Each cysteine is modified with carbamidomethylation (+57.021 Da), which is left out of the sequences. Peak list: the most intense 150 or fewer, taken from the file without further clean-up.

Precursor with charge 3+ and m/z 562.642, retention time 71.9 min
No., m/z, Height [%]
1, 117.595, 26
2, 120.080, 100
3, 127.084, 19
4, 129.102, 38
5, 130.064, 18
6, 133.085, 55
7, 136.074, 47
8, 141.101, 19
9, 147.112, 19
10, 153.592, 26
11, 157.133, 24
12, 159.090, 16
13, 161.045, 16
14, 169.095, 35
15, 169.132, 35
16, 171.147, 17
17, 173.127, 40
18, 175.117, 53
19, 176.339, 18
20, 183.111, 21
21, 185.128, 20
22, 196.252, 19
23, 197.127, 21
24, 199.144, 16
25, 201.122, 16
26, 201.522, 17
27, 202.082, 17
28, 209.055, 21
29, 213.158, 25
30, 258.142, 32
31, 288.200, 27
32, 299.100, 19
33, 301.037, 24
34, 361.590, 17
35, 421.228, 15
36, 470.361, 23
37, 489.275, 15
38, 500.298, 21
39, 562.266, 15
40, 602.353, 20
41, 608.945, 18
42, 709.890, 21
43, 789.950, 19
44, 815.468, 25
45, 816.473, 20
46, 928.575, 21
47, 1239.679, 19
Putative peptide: GGSDLSAVALAAALKADR
Confidence: 0.90
Other possibilities: none
Modified residues: none; Elemental formula: C71H124N22O25; Matched intensity: 18%; Cleavages seen: 6 of 17; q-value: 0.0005; Order taken from the database: G1-S3, D4-V8, A9-L10, K15-D17
Explained peaks: 175.117 = y1; 202.082 = b3; 299.100 = b4-H2O; 489.275 = y4; 500.298 = y10^2+; 602.353 = y5; 815.468 = y8; 816.473 = y8 13C; 1239.679 = y13-NH3

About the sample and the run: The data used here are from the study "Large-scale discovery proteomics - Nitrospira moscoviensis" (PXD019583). The sample analysed here came from Nitrospira moscoviensis. Sample details: run type: fraction series; strain: M-1; genome: NZ_CP011801.1; material: cells; medium: NOB mineral salts medium with nitrite; setting: membrane bioreactor, steady state; extract: soluble protein fraction, high pH reversed-phase fractionated; fraction: high pH fraction 8. Digest: trypsin. The mass spectrometer used for acquisition was Q Exactive.